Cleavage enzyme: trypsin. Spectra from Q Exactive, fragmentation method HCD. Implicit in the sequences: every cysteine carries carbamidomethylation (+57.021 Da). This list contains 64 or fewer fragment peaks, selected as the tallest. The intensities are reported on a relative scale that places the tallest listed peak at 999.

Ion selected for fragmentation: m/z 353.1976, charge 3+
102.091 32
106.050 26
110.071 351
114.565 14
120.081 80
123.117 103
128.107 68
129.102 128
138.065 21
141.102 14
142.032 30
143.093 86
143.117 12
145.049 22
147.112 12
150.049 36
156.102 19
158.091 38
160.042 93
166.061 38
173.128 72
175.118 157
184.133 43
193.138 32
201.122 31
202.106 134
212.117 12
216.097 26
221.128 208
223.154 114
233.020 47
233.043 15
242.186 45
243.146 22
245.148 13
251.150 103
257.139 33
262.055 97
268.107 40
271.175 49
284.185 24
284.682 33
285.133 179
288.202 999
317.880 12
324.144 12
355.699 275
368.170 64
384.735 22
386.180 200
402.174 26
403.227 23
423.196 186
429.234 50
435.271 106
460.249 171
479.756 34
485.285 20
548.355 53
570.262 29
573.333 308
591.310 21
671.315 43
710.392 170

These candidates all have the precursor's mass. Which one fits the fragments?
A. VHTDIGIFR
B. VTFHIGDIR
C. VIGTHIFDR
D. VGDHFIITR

Answer: B

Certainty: 99%
Identified fragments: y2 288.202 | imm H 110.071 | y5 573.333 | y6^2+ 355.699 | internal TFH 386.180 | internal HIGD 423.196 | internal FH 285.133 | y4 460.249 | y6 710.392 | y1 175.118 | internal HI-CO 223.154 | internal HI 251.150 | imm F 120.081 | a2 173.128 | internal TFH-H2O 368.170 | y7^2+ 429.234 | y2-NH3 271.175 | y1-NH3 158.091 | y8^2+ 479.756 | internal FH-CO 257.139 | b2 201.122 | y3 403.227